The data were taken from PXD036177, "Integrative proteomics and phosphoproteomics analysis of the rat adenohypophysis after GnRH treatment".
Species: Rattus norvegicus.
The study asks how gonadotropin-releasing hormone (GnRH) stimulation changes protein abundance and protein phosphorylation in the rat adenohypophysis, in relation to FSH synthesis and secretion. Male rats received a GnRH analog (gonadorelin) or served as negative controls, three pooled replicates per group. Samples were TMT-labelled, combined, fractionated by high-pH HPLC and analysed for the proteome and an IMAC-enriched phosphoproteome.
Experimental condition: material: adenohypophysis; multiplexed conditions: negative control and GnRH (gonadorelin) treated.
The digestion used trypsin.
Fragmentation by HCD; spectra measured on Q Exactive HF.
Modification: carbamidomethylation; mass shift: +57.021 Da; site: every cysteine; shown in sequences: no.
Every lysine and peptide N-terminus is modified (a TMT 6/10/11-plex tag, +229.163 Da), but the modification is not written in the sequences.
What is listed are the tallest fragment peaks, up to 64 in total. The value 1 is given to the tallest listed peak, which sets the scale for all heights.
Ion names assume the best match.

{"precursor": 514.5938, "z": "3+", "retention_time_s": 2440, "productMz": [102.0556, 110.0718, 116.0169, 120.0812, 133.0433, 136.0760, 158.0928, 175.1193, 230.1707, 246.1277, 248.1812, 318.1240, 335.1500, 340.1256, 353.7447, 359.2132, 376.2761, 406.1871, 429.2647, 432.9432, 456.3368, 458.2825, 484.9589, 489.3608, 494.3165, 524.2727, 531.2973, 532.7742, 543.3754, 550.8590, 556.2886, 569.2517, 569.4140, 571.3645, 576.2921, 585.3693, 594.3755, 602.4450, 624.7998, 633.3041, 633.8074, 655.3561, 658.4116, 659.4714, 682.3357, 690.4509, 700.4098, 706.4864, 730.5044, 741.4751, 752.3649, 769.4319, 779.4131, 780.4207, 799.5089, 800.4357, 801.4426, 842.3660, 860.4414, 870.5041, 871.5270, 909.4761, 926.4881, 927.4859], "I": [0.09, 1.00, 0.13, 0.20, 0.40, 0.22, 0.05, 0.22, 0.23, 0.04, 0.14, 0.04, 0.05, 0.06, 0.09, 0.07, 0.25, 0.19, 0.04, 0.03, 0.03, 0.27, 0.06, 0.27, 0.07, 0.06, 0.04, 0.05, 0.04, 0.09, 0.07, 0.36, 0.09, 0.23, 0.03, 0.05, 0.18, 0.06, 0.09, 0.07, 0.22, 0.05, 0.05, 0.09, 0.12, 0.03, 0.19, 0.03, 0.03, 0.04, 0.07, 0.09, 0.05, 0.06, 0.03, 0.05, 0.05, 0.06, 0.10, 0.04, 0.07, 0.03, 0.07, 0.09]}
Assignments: {"y1 +R": 175.1193, "y2 +C": 335.1500, "y3 +A": 406.1871, "y4 +Y": 569.2517, "y5 +L": 682.3357, "y6 +C": 842.3660, "b1 +E": 359.2132, "b2 +V": 458.2825, "b3 +I": 571.3645, "b4 +E": 700.4098, "b5 +C": 860.4414, "y1-NH3": 158.0928, "y2-NH3": 318.1240, "a3": 543.3754, "Imm-E": 102.0556, "Imm-C(cam)": 133.0433, "Imm-Y": 136.0760, "cleaved tag": 230.1707}
Best candidate: EVIECLYACR (very high)
Modifications: only the fixed ones | Molecular formula: C63[13C]4H109N16[15N]O20S2 | Calculated mass: 1540.7581 Da | Matched intensity: 39% | Cleavages seen: 9 of 9 | From protein: Calsyntenin-3 (Clstn3, Q8R553) | Taxon: Rattus norvegicus | Order not fixed by the main ion series: none